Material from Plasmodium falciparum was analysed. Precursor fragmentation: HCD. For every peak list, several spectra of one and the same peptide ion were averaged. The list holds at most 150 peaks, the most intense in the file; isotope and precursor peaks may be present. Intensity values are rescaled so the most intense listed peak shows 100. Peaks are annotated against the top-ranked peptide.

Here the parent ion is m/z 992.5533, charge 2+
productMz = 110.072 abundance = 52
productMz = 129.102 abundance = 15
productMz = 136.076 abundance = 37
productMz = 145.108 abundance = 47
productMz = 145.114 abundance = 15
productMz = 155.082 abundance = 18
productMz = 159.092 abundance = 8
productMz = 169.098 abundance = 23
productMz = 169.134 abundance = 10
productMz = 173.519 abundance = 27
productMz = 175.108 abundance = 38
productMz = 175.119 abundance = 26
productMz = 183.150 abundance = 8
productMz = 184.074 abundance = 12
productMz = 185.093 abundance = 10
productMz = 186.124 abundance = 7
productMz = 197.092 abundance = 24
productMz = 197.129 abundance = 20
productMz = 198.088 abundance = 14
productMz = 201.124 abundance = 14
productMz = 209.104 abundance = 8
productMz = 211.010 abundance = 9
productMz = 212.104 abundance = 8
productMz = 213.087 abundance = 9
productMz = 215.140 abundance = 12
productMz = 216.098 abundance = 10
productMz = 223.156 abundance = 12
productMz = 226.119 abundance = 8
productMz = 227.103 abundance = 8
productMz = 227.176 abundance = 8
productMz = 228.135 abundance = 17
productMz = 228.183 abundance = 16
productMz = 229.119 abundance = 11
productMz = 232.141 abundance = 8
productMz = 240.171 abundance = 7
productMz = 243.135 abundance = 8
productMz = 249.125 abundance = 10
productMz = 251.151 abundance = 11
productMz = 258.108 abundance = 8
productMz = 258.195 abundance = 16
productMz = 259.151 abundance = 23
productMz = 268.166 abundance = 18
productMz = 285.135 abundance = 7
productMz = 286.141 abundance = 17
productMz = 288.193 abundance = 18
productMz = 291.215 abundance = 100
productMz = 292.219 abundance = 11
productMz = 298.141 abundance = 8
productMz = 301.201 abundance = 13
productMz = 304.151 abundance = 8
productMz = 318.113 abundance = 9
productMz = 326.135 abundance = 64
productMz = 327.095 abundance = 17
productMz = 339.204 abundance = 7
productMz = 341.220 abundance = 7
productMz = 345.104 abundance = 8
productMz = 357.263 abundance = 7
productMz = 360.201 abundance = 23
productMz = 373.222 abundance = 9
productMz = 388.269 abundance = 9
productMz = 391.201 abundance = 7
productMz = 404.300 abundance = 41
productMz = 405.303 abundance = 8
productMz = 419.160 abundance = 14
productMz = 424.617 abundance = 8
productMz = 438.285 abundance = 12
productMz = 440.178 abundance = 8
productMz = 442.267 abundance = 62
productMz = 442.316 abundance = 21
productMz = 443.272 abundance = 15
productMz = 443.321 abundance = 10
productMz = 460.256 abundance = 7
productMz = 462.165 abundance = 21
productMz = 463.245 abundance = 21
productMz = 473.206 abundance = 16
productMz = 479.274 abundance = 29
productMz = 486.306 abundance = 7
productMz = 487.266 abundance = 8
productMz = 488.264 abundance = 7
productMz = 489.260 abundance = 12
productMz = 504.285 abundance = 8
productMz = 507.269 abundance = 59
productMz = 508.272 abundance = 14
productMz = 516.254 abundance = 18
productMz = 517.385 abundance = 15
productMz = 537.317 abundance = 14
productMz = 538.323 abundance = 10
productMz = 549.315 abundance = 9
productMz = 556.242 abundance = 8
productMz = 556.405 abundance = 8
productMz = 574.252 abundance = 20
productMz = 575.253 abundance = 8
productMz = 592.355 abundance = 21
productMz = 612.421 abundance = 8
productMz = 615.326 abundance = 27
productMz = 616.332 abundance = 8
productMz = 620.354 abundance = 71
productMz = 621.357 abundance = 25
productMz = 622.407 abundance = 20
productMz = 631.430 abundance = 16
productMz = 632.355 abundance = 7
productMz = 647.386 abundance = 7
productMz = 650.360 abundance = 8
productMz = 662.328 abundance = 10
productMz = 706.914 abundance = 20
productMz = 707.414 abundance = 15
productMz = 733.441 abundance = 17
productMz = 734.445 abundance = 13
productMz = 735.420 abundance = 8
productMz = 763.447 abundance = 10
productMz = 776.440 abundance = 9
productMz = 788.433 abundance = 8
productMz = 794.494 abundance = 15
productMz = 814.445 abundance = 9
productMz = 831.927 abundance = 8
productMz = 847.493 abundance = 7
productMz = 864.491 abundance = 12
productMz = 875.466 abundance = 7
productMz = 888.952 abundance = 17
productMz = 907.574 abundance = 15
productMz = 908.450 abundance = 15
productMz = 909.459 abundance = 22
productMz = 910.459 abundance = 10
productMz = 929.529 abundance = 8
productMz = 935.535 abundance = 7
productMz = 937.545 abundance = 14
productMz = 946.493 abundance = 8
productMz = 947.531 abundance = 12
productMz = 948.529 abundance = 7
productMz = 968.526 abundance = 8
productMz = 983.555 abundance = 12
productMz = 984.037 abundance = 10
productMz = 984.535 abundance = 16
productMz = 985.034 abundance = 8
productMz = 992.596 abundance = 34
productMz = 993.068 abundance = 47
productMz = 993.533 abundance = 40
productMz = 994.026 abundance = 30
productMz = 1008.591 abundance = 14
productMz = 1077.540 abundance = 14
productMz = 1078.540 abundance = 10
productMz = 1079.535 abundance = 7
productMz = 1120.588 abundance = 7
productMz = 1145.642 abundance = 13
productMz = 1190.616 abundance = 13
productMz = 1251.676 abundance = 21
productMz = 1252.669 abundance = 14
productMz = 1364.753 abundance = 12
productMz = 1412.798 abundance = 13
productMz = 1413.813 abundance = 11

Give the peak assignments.
y1 291.215 | y2 404.300 | y3 517.385 | y4 631.430 | y5 794.494 | y6 907.574 | y9 1251.676 | y10 1364.753 | b1 259.151 | b2 360.201 | b3 507.269 | b4 620.354 | b5 733.441 | b6 847.493 | b8 1077.540 | b9 1190.616 | b3-18 489.260 | a3 479.274 | a4 592.355 | precursor-18^2 983.555 | precursor-17^2 984.037 | internal LIN 341.220 | internal NDD 345.104 | internal IYN 391.201 | internal IYNL 504.285 | imm(Y) 136.076 | whole tag 145.108 | y1 isotope 292.219 | y2 isotope 405.303 | b3 isotope 508.272 | b4 isotope 621.357 | b5 isotope 734.445 | precursor-17^2 isotope 984.535 | precursor-17^2 2nd isotope 985.034 | b8 isotope 1078.540 | b8 2nd isotope 1079.535 | y9 isotope 1252.669

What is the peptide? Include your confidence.
(+144.10)-NTFLINDDIYNLIK(+144.10) (very strong)

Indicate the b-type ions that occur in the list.
b1, b2, b3, b4, b5, b6, b8 and b9.